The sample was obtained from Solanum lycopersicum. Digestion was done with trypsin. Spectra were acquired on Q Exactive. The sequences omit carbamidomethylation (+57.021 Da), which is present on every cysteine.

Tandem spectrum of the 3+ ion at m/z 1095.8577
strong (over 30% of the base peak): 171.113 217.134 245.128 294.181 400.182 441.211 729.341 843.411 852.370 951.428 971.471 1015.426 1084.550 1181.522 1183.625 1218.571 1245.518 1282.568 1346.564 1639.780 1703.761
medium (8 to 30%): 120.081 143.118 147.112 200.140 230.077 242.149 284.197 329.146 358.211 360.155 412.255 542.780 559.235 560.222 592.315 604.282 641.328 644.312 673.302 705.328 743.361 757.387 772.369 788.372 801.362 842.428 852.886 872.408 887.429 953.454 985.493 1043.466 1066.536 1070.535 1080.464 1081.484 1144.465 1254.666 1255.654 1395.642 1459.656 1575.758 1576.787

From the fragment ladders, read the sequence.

Precursor neutral mass is 3284.551 Da (m/z 1095.8577, charge state 3+).

y ions read from the C-terminal end; the starting point is water plus a proton (19.018):
y1 147.112: +128.094 = K
y2 294.181: +147.069 = F
y3 441.211: +147.030 = M(+15.99)
y4 604.282: +163.071 = Y
y5 705.328: +101.046 = T
y6 852.370: +147.042 = M(+15.99)
y7 1015.426: +163.056 = Y
y8 1144.465: +129.039 = E
y9 1245.518: +101.053 = T
y10 1346.564: +101.046 = T
y11 1459.656: +113.092 = L/I
y13 1703.761: +244.105 = a gap consistent with F + P, or L/I + M, or M(+15.99) + P
Beyond the last y ion, up to the whole peptide (MH+): 1581.80 = a gap of unknown composition

The b-ion series, read from the N-terminus, with a start of 1.007 (one proton):
b2 171.113: +170.106 = a gap consistent with A + V, or G + L/I
b3 284.197: +113.084 = L/I
b4 412.255: +128.058 = Q
b? 729.341: +317.086 = a gap of unknown composition
b? 842.428: +113.087 = L/I
b? 971.471: +129.043 = E
b? 1084.550: +113.079 = L/I
b? 1183.625: +99.075 = V
b? 1254.666: +71.041 = A

Joining the ladders at b 1254.666 and y 1703.761: 328.14 = a gap of unknown composition

Combined: <170.106>LQ<317.086>LELVA<328.14><244.105>LTTEYM[+15.9949]TYM[+15.9949]FK. These steps give only the mass of each gap. Read L as L or I.

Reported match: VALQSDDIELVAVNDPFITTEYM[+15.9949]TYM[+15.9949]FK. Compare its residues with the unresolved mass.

170.106 Da is VA, whose residues add up to 170.106.
317.086 Da is SDD, whose residues add up to 317.086.
328.14 Da is VND, whose residues add up to 328.138.
244.105 Da is PF, whose residues add up to 244.121.
The whole peptide comes to 3284.551 Da, against 3284.551 measured.

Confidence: secure
Matched peaks:
971.471	b9
1346.564	y10
1084.550	b10
1282.568	y10-CH4SO
245.128	int PF
217.134	int PF-CO
171.113	b2
1015.426	y7
1245.518	y9
441.211	y3
1181.522	y9-CH4SO
951.428	y7-CH4SO
852.370	y6
400.182	int AVND
1703.761	y13
1183.625	b11
729.341	b7
1639.780	y13-CH4SO
294.181	y2
705.328	y5
358.211	int PFI
242.149	int LQ
604.282	y4
842.428	b8
1144.465	y8
120.081	immonium F
143.118	a2
360.155	int DPF
1459.656	y11
1080.464	y8-CH4SO
230.077	int ND
412.255	b4
329.146	int VND
1254.666	b12
284.197	b3
1395.642	y11-CH4SO
953.454	b9-H2O
1043.466	y17-NH3^2
1066.536	b10-H2O
147.112	y1
641.328	y5-CH4SO